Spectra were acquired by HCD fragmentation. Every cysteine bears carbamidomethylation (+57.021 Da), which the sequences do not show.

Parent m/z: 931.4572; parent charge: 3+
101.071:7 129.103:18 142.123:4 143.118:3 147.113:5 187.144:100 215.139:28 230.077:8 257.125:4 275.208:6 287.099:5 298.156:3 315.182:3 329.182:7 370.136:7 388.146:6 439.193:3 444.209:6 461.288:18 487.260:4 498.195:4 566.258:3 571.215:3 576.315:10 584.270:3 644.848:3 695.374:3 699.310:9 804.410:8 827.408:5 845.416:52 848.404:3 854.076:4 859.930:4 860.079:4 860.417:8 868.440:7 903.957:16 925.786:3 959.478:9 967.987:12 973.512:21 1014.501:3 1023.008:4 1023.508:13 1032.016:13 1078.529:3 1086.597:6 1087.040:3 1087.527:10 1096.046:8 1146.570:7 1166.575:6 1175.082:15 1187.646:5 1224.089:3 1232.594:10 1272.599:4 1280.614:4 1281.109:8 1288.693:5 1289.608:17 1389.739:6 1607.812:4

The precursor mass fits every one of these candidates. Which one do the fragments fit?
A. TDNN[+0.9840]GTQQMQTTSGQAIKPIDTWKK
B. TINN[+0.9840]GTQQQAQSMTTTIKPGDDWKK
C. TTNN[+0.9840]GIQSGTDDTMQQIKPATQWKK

B = TINN[+0.9840]GTQQQAQSMTTTIKPGDDWKK. b and y ions matched in the spectrum: 3 for A, 28 for B and 5 for C.

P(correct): 0.99
What each peak is:
Imm-Q: 101.071
y1-H2O: 129.103
y1: 147.113
a2: 187.144
b2: 215.139
int(NN[+0.9840]): 230.077
int(QQ): 257.125
y2: 275.208
int(NN[+0.9840]G): 287.099
int(WK): 315.182
b3: 329.182
int(NN[+0.9840]GT): 388.146
b4: 444.209
y3: 461.288
y8++: 487.260
int(PGDDW): 571.215
y4: 576.315
b6-H2O: 584.270
y11++: 644.848
y12++: 695.374
int(PGDDWK): 699.310
y14++: 804.410
y7-H2O: 827.408
y7: 845.416
y15-NH3++: 859.930
y23+++: 860.079
y23+++ iso1: 860.417
y15++: 868.440
y16++: 903.957
prec-NH3+++: 925.786
y17-NH3++: 959.478
y17++: 967.987
y8: 973.512
b19++: 1023.008
y18-NH3++: 1023.508
y18++: 1032.016
y9: 1086.597
y19-H2O++: 1087.040
y19-NH3++: 1087.527
y19++: 1096.046
y20++: 1146.570
y21-NH3++: 1166.575
y21++: 1175.082
y10: 1187.646
y22-NH3++: 1224.089
y22++: 1232.594
y23-H2O++: 1280.614
y23-NH3++: 1281.109
y11: 1288.693
y23++: 1289.608
y12: 1389.739
y14: 1607.812